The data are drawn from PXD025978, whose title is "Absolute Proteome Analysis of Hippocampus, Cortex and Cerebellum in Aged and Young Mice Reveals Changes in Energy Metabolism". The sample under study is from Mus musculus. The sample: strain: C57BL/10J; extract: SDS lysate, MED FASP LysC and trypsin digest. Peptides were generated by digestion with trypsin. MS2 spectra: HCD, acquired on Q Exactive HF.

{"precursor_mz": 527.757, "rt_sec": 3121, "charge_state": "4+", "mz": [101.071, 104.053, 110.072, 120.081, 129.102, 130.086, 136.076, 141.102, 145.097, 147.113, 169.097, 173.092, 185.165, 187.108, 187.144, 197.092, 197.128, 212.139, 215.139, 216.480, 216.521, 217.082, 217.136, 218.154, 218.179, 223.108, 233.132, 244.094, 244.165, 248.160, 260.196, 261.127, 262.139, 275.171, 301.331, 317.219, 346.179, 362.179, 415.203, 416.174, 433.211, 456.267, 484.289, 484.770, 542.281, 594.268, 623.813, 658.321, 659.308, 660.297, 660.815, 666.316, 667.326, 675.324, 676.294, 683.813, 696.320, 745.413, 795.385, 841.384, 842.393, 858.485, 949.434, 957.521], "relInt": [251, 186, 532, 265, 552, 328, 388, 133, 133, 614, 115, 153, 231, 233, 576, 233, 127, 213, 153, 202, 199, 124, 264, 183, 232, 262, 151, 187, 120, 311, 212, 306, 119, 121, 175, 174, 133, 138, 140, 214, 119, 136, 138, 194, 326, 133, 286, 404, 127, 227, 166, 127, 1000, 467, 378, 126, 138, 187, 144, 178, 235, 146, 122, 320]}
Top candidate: M[+15.9949]LTAQDVSYDEARNLHTK - 0.99
Modified residues: oxidation on M1
Monoisotopic mass: 2107.0004 Da
Backbone bonds with an ion: 9 of 17
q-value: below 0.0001
Protein match: Spectrin beta chain (Sptbn2, Q68FG2)
Protein's organism: Mus musculus
Observed mass: 2106.999 Da
Order taken from the database: M1-L2, T3-A4, Q5-D6, E11-H16
Peak identities: 101.07 [imm. Q], 104.05 [imm. M], 110.07 [imm. H], 129.10 [y1-H2O], 130.09 [y1-NH3], 136.08 [imm. Y], 147.11 [y1], 197.13 [b2-CH4SO], 233.13 [a2], 248.16 [y2], 261.13 [b2], 415.20 [b4-H2O], 416.17 [internal-TAQD], 433.21 [b4], 484.77 [y8²⁺], 542.28 [y9²⁺], 623.81 [y10²⁺], 658.32 [y11-H2O²⁺], 667.33 [y11²⁺], 676.29 [b6]